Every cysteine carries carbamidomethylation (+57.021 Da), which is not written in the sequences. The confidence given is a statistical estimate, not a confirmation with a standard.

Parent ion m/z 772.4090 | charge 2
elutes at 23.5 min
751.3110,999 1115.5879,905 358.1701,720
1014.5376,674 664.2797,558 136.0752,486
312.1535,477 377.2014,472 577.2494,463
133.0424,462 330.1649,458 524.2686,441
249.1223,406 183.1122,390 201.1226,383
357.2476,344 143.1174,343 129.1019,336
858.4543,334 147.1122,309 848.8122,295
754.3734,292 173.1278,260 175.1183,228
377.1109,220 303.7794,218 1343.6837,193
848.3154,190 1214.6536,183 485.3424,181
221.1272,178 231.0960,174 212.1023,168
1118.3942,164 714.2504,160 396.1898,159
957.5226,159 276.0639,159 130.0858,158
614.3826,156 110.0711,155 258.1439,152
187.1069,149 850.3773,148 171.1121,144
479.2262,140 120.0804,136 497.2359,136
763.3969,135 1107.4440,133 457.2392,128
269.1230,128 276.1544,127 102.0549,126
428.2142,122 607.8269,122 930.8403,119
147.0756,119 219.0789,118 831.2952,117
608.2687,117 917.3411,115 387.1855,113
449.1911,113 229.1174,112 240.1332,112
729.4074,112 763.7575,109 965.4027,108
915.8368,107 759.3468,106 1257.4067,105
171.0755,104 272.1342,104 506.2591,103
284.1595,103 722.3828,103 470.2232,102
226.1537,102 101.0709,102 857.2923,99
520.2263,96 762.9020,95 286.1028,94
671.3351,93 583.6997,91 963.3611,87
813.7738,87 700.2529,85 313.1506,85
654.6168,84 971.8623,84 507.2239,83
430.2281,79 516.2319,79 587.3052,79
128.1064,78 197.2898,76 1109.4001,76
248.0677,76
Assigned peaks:
102.0549  immonium E
129.1019  y1-H2O
130.0858  y1-NH3
147.1122  y1
173.1278  a2
183.1122  b2-H2O
201.1226  b2
240.1332  internal VTG-H2O
258.1439  internal VTG
312.1535  b3-H2O
330.1649  b3
357.2476  y3
387.1855  internal EVTG
470.2232  internal DEKP
485.3424  y4
587.3052  b6
607.8269  y11²⁺
614.3826  y5
729.4074  y6
763.3969  precursor-H2O²⁺
858.4543  y7
957.5226  y8
1014.5376  y9
1115.5879  y10
1214.6536  y11
1343.6837  y12
First choice: VTEVTGVEDEKPIK
Confidence: 99%
Chemical formula: C67H114N16O25 | Theoretical neutral mass: 1542.8141 Da | Precursor error: -6.9 ppm | Matched intensity: 34% | Backbone bonds with an ion: 11 of 13 | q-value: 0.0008 | From protein: Coatomer subunit delta (LOC116287257, A0A6P8H2C2) | Position in protein: 487-500 | Measured neutral mass: 1542.803 Da | Order taken from the database: V1-T2, P12-I13

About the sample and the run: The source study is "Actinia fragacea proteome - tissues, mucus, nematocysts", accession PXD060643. The biological material was derived from Actinia fragacea. Sample conditions: extract: SDT buffer protein extract, trypsin digest. Peptides were produced with trypsin as the protease. Fragment spectra were generated by HCD and measured on Q Exactive HF.